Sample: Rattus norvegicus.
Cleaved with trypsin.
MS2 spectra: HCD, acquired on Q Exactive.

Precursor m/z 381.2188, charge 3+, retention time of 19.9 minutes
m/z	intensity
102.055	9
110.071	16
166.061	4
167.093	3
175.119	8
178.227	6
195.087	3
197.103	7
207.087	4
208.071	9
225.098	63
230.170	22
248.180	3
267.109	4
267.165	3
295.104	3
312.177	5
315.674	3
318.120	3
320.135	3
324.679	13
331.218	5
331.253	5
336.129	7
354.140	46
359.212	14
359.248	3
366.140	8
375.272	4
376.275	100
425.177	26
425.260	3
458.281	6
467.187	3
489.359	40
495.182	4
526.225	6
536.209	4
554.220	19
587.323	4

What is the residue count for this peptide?
The peptide has 8 residues.

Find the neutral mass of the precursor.
1140.635 Da, found by subtracting 1.00728 from the m/z and multiplying the difference by 3.

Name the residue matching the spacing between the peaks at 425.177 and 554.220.
The difference is 129.043, which corresponds to glutamate (E), residue mass 129.043.

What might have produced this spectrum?
SHEAEVLK[TMT6plex]
Chance of being right: 99%

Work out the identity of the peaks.
376.275 → y1 +K[TMT6plex]
489.359 → y2 +L
225.098 → b2 +SH
354.140 → b3 +E
425.177 → b4 +A
554.220 → b5 +E
359.248 → y1-17
207.087 → b2-18
336.129 → b3-18
536.209 → b5-18
197.103 → a2
526.225 → a5
267.109 → HE internal
467.187 → HEAE internal
102.055 → immonium E
110.071 → immonium H
230.170 → tag ion

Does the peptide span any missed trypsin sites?
It has none.

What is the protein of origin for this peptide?
Stathmin (Stmn1, P13668), residues 63 to 70; it is shared, with other genes numbering 4.

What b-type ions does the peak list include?
b2, b3, b4 and b5.